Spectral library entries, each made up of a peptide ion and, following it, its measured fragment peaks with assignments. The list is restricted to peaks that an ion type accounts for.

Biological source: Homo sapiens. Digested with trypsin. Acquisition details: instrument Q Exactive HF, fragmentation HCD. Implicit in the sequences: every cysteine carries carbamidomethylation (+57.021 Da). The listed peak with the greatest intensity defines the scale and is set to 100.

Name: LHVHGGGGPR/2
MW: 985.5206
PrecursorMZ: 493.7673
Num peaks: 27
110.072 29 immonium H
112.087 1 immonium R-NH3
158.093 1 y1-NH3+
175.119 4 y1+
195.088 2 internal HG
209.140 17 internal HV-CO
223.155 19 a2+
237.135 22 internal HV
251.150 100 b2+
255.145 5 y2-NH3+
272.172 2 y2+
312.166 1 y3-NH3+
319.162 18 y7++
332.208 4 b3-H2O+
350.219 31 b3+
351.178 3 internal VHGG
368.697 5 y8++
386.215 1 y4+
437.226 23 y9++
443.236 6 y5+
483.230 3 y6-NH3+
500.258 40 y6+
620.290 4 y7-NH3+
637.317 92 y7+
719.360 3 y8-NH3+
736.386 66 y8+
873.442 1 y9+
Confidence: 99%

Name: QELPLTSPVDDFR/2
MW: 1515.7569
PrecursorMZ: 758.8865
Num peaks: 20
101.071 16 a1+
120.081 74 immonium F
158.092 10 y1-NH3+
175.119 25 y1+
183.150 66 internal LP-CO
211.145 58 internal LP
230.113 43 a2+
240.098 52 b2-H2O+
241.082 23 b2-NH3+
258.109 80 b2+
312.192 17 internal PLT
322.188 100 y2+
353.183 33 b3-H2O+
371.193 64 b3+
399.225 13 internal PLTS
437.213 20 y3+
748.361 45 y6+
835.392 20 y7+
936.443 47 y8+
1146.581 81 y10+
Confidence: 99%